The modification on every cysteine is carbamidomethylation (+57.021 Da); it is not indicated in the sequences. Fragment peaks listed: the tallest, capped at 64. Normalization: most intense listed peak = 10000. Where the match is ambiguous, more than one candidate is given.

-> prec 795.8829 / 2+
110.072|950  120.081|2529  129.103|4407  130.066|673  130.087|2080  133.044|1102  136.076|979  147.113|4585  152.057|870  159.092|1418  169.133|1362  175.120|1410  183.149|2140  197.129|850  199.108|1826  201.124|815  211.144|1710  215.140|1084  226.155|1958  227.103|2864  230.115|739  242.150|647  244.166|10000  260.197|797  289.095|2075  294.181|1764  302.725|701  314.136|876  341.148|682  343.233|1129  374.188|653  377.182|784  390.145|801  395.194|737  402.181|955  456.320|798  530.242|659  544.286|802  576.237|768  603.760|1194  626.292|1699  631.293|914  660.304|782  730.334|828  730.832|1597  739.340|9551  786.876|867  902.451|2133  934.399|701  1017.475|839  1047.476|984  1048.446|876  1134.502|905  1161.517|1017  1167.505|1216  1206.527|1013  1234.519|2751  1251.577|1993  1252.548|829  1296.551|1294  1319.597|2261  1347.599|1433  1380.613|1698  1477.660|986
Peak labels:
120.081	immonium F
129.103	y(1)-H2O
130.087	y(1)-NH3
147.113	y(1)
159.092	immonium W
183.149	a(2)
199.108	int. PE-CO
211.144	b(2)
226.155	y(2)-H2O
227.103	int. PE
244.166	y(2)
314.136	int. PES
544.286	y(4)
626.292	y(10)++
730.334	y(12)-H2O++
730.832	y(12)-NH3++
739.340	y(12)++
786.876	precursor-H2O++
902.451	y(7)
1017.475	y(8)
1047.476	b(9)
1161.517	b(10)
1251.577	y(10)
1319.597	a(11)
1347.599	b(11)
1380.613	y(11)
1477.660	y(12)
Match: IPESFDSRDNWPK
Match confidence: secure
Mods: none
Chemical formula: C71H103N19O23
Calculated monoisotopic mass: 1589.7474 Da
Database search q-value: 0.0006
Organism: Caenorhabditis elegans
Termini: one end was not made by the enzyme
Order not fixed by the main ion series: S4-F5, S7-D9

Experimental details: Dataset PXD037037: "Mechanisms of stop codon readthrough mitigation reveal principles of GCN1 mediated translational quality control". The study covers Caenorhabditis elegans and Homo sapiens. Protease for the digest: trypsin. Instrument: Q Exactive HF, HCD.